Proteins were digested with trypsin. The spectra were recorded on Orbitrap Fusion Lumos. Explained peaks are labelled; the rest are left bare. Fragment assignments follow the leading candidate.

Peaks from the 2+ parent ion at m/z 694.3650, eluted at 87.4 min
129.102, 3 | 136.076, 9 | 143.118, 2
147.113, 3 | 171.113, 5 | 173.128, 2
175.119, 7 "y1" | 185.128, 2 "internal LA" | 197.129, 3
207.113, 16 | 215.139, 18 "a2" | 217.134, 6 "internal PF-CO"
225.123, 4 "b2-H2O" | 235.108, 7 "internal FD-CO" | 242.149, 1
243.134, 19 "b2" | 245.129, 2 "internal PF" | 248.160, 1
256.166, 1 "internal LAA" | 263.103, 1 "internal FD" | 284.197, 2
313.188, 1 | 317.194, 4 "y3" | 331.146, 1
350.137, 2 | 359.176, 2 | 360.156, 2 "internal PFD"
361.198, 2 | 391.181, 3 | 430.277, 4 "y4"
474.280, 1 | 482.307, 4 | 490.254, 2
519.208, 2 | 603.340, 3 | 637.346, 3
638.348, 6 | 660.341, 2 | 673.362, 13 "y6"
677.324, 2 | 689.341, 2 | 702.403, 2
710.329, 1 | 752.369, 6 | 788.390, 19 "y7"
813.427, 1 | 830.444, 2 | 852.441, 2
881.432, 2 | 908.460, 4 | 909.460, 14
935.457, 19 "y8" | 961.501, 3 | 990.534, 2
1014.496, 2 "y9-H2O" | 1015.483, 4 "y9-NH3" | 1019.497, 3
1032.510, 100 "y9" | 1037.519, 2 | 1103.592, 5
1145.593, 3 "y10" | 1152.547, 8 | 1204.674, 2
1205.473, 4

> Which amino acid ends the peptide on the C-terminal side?
Arginine (R)

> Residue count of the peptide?
It contains 12 residues.

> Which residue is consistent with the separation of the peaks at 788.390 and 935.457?
The spacing comes out at 147.067. That corresponds to phenylalanine (F), residue mass 147.068.

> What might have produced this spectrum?
- ELIPFDNELAAR	0.99

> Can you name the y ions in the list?
y1, y3, y4, y6, y7, y8, y9 and y10.

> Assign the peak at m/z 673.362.
The identity of the m/z 673.362 peak is y6: the last 6 residues (NELAAR), charge 1+.